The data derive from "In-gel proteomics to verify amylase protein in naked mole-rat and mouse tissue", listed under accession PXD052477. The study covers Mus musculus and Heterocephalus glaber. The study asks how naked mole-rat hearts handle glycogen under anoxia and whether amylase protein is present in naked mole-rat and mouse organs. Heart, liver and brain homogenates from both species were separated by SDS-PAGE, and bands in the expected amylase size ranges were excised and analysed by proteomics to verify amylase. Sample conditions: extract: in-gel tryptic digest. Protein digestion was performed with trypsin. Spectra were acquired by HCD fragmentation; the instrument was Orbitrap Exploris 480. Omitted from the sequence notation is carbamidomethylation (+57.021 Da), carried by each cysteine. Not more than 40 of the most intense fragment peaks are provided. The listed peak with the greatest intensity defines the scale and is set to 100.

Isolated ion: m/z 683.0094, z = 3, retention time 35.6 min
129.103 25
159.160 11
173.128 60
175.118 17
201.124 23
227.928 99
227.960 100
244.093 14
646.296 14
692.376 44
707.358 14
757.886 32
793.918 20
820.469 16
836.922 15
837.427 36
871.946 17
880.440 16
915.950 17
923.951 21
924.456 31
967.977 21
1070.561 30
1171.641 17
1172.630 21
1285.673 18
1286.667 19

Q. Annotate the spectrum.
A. 175.118 y(1) +R, 692.376 y(6), 820.469 y(7) +K, 1070.561 y(9) +SY, 1285.673 y(11) +NT, 707.358 y(12)^2+ +Q, 757.886 y(13)^2+ +T, 836.922 y(15)^2+ +SA, 880.440 y(16)^2+ +S, 923.951 y(17)^2+ +S, 201.124 b(2) +LS, 173.128 a(2), 924.456 y(17)^2+ isotope, 1286.667 y(11) isotope

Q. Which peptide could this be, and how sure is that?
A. LSSSSATQNTSYKGLEAFR, 99%

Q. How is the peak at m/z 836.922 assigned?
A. The identity of the m/z 836.922 peak is y(15)^2+: the last 15 residues (SATQNTSYKGLEAFR), charge 2+.